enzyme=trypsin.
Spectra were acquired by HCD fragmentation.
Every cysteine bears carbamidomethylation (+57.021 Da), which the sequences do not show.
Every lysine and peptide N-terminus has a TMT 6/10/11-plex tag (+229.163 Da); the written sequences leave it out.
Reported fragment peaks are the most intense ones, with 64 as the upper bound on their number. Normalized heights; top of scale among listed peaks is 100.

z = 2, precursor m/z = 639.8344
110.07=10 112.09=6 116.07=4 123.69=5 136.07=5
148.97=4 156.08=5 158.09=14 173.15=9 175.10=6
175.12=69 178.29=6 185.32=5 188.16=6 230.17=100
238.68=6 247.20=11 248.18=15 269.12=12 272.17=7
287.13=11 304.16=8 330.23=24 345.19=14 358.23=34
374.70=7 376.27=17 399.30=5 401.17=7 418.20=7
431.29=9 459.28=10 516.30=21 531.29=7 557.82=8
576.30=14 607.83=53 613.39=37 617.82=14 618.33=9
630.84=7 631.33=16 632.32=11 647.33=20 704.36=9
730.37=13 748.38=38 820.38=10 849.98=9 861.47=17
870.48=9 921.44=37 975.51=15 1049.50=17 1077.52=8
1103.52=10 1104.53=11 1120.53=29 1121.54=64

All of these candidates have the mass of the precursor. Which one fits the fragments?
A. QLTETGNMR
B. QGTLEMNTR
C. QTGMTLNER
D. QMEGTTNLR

Best fit: C
Ion matches (b and y): 3 for A, 4 for B, 13 for C and 3 for D.

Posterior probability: 0.99
Labelled peaks: 175.12 -> y1+ | 304.16 -> y2+ | 418.20 -> y3+ | 531.29 -> y4+ | 820.38 -> y7+ | 921.44 -> y8+ | 358.23 -> b1+ | 459.28 -> b2+ | 516.30 -> b3+ | 647.33 -> b4+ | 748.38 -> b5+ | 861.47 -> b6+ | 975.51 -> b7+ | 158.09 -> y1-NH3+ | 287.13 -> y2-NH3+ | 401.17 -> y3-NH3+ | 730.37 -> b5-H2O+ | 330.23 -> a1+ | 431.29 -> a2+ | 630.84 -> prec-H2O++ | 112.09 -> immonium R-NH3 | 230.17 -> intact tag